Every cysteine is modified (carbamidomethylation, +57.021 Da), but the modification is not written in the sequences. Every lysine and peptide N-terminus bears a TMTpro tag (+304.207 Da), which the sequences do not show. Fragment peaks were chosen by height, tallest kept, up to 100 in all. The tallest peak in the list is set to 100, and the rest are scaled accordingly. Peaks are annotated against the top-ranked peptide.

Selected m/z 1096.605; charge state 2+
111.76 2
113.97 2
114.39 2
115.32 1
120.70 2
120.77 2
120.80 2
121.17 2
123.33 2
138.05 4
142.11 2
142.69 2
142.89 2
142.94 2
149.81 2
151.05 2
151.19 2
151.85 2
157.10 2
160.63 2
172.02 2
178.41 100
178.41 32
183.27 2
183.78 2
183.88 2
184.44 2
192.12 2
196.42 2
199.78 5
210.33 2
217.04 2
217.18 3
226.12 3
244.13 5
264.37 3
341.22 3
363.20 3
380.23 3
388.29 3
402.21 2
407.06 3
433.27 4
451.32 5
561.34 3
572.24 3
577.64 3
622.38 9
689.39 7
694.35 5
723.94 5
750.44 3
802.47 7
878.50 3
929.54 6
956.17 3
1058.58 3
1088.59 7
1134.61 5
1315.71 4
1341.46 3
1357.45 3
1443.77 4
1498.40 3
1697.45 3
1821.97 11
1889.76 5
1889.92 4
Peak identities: 433.27 -> b(1) | 451.32 -> y(1) | 561.34 -> b(2) | 622.38 -> y(3) | 689.39 -> b(3) | 750.44 -> y(4) | 802.47 -> b(4) | 878.50 -> y(5) | 1134.61 -> y(7)
Best candidate: QQQLQQQQQQGNK 90%
Mods: only the fixed ones
Elemental formula: C79[13C]14H156N26[15N]4O30
Calculated mass: 2191.1955 Da
Share of listed intensity explained: 14%
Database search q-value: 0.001
From protein: Microtubule cross-linking factor 3 (MTCL3, Q5TF21)
Order taken from the database: G11-N12

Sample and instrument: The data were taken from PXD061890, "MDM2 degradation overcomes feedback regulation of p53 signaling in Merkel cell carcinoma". Taxon: Homo sapiens. The proteins were cleaved with trypsin. Run on Orbitrap Fusion Lumos, fragmented with HCD.